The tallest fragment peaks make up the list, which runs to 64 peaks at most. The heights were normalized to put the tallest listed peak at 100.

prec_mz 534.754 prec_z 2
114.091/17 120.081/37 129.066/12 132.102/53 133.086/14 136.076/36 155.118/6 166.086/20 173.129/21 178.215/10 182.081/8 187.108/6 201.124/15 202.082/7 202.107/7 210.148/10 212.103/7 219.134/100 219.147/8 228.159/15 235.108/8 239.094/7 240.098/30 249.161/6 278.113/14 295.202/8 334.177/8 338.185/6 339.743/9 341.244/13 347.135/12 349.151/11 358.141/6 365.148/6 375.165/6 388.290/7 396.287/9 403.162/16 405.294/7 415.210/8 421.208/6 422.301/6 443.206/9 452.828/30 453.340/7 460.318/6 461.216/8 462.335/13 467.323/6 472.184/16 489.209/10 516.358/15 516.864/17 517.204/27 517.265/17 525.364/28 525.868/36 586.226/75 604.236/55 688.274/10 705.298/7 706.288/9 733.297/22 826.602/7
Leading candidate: [Gln->pyro-Glu]-QQYNSFVSL, probability 99%
Modifications: cyclisation to pyroglutamate on the N-terminus
Elemental formula: C49H69N11O16
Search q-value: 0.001
From protein: cAMP-dependent protein kinase type I-alpha regulatory subunit (PRKAR1A, P10644)
Species: Homo sapiens
Neutral mass: 1067.493 Da
Fragment matches:
114.091/17(y1-H2O) 120.081/37(immonium F) 129.066/12(?) 132.102/53(y1) 133.086/14(?) 136.076/36(immonium Y) 155.118/6(?) 166.086/20(?) 173.129/21(?) 178.215/10(?) 182.081/8(?) 187.108/6(internal-VS) 201.124/15(y2-H2O) 202.082/7(internal-NS) 202.107/7(?) 210.148/10(?) 212.103/7(a2) 219.134/100(y2) 219.147/8(?) 228.159/15(?) 235.108/8(internal-SF) 239.094/7(?) 240.098/30(b2) 249.161/6(?) 278.113/14(internal-YN) 295.202/8(?) 334.177/8(internal-SFV) 338.185/6(?) 339.743/9(?) 341.244/13(?) 347.135/12(internal-YNS-H2O) 349.151/11(internal-NSF) 358.141/6(?) 365.148/6(internal-YNS) 375.165/6(a3) 388.290/7(?) 396.287/9(?) 403.162/16(b3) 405.294/7(?) 415.210/8(?) 421.208/6(internal-SFVS) 422.301/6(?) 443.206/9(?) 452.828/30(?) 453.340/7(?) 460.318/6(?) 461.216/8(?) 462.335/13(?) 467.323/6(?) 472.184/16(?) 489.209/10(a4) 516.358/15(?) 516.864/17(?) 517.204/27(b4) 517.265/17(?) 525.364/28(?) 525.868/36(?) 586.226/75(b5-H2O) 604.236/55(b5) 688.274/10(?) 705.298/7(?) 706.288/9(?) 733.297/22(b6-H2O) 826.602/7(?)

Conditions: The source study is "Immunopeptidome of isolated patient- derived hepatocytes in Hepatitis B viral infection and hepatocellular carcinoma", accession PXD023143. Taxon: Homo sapiens. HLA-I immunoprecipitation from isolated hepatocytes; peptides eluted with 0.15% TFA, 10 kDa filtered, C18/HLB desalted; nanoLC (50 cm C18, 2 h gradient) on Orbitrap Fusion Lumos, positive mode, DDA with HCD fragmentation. Sample conditions: extract: HLA-I bound peptides (immunoprecipitation). Keep in mind that nobody digested this sample with a protease before measuring it. The peptide ions were fragmented by HCD; the mass spectrometer was Orbitrap Fusion Lumos.